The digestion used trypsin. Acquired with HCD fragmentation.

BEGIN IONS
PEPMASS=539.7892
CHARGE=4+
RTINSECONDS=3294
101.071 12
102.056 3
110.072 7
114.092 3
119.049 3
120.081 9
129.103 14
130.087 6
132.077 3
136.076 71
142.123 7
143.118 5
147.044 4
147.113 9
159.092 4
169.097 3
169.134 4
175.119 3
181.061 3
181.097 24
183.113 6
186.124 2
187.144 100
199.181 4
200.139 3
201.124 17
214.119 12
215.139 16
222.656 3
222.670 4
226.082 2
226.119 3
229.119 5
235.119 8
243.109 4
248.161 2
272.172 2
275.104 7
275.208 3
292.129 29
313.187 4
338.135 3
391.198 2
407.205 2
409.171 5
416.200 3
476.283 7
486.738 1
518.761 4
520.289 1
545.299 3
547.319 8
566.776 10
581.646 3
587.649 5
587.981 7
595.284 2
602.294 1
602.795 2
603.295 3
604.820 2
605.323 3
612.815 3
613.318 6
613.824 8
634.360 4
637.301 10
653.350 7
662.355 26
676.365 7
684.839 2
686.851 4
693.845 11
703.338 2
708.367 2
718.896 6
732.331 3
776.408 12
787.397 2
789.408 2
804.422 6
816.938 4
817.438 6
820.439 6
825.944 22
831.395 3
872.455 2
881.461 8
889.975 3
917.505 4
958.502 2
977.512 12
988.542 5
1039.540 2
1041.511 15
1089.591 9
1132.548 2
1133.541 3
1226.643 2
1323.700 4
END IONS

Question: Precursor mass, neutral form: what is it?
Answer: 2155.128 Da, found by subtracting 1.00728 from the m/z and multiplying the difference by 4.

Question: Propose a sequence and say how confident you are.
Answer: TIYQVDLPHTAIQEASNKK
Assignment confidence: 99%
Competing matches: -

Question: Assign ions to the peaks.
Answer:
y(1)	147.113
y(2)	275.208
y(4)	476.283
y(5)	547.319
y(5)^3+	183.113
y(6)	676.365
y(7)	804.422
y(8)	917.505
y(9)	988.542
y(10)	1089.591
y(10)^2+	545.299
y(11)	1226.643
y(11)^2+	613.824
y(12)	1323.700
y(12)^2+	662.355
y(13)^2+	718.896
y(14)^2+	776.408
y(15)^2+	825.944
y(16)^2+	889.975
b(2)	215.139
y(1)-18	129.103
y(1)-17	130.087
y(7)-17	787.397
y(11)-18^2+	604.820
y(12)-18^2+	653.350
y(15)-18^2+	816.938
y(15)-17^2+	817.438
y(16)-17^2+	881.461
a(2)	187.144
int DL-28	201.124
int DL	229.119
int PH	235.119
int YQ	292.129
int AIQ	313.187
int YQV	391.198
int PHTA	407.205
int PHTAI	520.289
imm(Q)	101.071
imm(E)	102.056
imm(H)	110.072
imm(Y)	136.076